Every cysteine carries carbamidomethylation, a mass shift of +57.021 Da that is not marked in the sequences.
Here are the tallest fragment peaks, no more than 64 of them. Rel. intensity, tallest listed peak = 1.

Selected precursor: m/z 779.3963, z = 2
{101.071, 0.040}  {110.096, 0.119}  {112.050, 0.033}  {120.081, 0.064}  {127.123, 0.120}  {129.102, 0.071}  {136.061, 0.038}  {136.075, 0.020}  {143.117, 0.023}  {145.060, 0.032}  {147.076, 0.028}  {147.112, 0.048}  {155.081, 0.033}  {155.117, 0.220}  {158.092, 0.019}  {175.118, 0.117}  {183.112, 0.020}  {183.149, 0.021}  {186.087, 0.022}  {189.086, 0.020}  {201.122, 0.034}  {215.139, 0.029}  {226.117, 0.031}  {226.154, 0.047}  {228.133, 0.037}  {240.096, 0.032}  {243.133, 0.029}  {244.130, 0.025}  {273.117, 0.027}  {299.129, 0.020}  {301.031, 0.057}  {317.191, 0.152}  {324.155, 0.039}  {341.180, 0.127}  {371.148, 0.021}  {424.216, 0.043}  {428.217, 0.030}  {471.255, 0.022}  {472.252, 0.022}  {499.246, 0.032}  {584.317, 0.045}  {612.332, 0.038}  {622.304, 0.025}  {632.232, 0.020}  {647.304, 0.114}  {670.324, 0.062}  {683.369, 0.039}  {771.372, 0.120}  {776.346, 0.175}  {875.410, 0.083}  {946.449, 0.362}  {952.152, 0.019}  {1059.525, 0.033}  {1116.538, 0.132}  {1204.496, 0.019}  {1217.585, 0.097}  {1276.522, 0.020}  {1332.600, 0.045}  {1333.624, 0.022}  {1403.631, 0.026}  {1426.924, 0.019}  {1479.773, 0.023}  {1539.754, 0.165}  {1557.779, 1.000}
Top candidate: [Delta:H(2)C(2)]-KADTGIAVEGASDAAR (weak, 55%); another sequence or form (weak, 45%)
Observed mass: 1556.778 Da
Peak labels:
127.123: a1
155.117: b1
158.092: y1-NH3
175.118: y1
226.154: b2
317.191: y3
324.155: b3-NH3
341.180: b3
424.216: b4-H2O
471.255: a5
499.246: b5
612.332: b6
647.304: y7
683.369: b7
776.346: y8
875.410: y9
946.449: y10
1059.525: y11
1217.585: y13
1557.779: precursor

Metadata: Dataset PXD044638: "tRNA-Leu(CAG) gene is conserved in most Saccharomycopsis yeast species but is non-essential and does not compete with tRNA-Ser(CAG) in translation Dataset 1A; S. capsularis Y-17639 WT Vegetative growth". In terms of species, the sample is from Saccharomycopsis capsularis. Recorded for this sample: strain: NRRL Y-17639; genotype: wild type; material: cells; medium: YPD agar; time: vegetative growth, 3 days. Digested with trypsin. The mass spectrometer used for acquisition was Q Exactive. Multiply charged fragments may be listed at their singly charged m/z, since the data were charge-deconvoluted.